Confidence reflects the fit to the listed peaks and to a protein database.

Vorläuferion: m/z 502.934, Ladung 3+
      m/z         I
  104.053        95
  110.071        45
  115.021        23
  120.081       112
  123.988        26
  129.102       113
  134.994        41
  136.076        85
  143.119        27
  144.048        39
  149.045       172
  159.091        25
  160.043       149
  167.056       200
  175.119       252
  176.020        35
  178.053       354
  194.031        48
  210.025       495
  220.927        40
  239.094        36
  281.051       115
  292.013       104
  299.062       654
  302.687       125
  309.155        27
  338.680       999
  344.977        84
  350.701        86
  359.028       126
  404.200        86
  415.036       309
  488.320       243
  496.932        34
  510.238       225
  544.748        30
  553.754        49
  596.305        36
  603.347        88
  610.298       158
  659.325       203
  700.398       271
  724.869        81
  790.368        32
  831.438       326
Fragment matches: 175.119 = y1, 488.320 = y4, 603.347 = y5, 700.398 = y6, 350.701 = y6++, 831.438 = y7, 338.680 = b5++, 404.200 = b6++, 510.238 = b8++, 553.754 = b9++, 610.298 = b10++, 659.325 = b5-NH3, 790.368 = b6-NH3, 544.748 = b9-H2O++, 496.932 = p-H2O+++, 104.053 = imm. M, 120.081 = imm. F
Top candidate: RRTFDMPDSLIR (0.99)
Mods: none
Molecular formula: C64H107N21O19S
Monoisotopic mass: 1505.7773 Da
Matched intensity: 48%
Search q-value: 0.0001
Precursor neutral mass: 1505.780 Da
Stretches of unproven order: R1-D5

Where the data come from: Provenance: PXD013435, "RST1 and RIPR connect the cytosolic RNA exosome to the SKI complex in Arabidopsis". Source species: Arabidopsis thaliana. Sample details: strain: Col-0; material: flower buds. Proteins were subjected to digestion with trypsin. Spectrometer: Q Exactive.